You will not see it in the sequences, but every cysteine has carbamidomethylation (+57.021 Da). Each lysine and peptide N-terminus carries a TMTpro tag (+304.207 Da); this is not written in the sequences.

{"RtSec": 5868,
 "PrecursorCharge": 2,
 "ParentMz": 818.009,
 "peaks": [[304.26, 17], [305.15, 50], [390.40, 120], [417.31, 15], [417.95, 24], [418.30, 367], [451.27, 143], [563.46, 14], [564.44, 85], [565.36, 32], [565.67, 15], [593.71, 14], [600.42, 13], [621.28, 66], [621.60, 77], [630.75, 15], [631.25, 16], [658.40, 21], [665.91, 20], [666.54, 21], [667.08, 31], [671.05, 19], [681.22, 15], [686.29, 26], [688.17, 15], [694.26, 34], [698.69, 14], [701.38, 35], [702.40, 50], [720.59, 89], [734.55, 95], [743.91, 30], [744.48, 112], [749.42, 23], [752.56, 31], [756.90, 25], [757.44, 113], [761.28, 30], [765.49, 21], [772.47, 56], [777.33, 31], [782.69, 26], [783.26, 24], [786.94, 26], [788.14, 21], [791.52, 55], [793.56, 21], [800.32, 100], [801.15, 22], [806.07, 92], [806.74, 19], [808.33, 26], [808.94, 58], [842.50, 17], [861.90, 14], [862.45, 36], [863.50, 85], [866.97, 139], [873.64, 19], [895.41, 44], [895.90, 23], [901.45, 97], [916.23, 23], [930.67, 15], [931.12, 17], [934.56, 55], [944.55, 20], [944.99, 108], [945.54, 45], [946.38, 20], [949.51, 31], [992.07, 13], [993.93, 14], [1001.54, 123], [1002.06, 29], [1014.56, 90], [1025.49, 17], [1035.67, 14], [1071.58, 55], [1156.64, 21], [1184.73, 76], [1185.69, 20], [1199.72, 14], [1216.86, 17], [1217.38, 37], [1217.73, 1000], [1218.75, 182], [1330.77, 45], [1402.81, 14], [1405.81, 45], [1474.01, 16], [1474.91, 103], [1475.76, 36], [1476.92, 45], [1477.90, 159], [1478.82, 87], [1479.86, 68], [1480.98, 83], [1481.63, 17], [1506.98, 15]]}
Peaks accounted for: 451.27: y1 +K; 564.44: y2 +L; 621.28: y3 +G; 734.55: y4 +L; 863.50: y5 +E; 934.56: y6 +A; 1217.73: y8 +PW; 418.30: b1 +L; 701.38: b3 +PW; 772.47: b4 +A; 901.45: b5 +E; 1014.56: b6 +L; 1071.58: b7 +G; 1184.73: b8 +L; 390.40: a1; 744.48: a4; 565.36: y2 isotope; 1185.69: b8 isotope; 1218.75: y8 isotope
First choice: LPWAELGLK - 99%
PTMs: only the fixed ones | Matched intensity: 48% | Cleavages seen: 7 of 8 | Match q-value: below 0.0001 | Source protein: Phosphoribosylformylglycinamidine synthase subunit PurL (purL, A0A291QBA2) | Position in protein: 17-25 | Protein's organism: Streptomyces formicae | Observed mass: 1634.003 Da | Residues whose order the peaks leave open: P2-W3

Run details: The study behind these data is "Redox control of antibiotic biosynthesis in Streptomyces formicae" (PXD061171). Origin (species): Streptomyces formicae. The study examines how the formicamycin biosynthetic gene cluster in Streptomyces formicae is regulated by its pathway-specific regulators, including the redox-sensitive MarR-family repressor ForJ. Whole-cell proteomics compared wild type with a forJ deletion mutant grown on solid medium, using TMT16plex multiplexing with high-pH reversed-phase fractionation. Conditions of this sample: material: whole-cell biomass; medium: SFM agar; time: 5 days growth. Cleaved with trypsin. Mass spectrometer: Orbitrap Eclipse. Fragmentation method: CID. The fragment scans are low resolution (about ±0.5 m/z).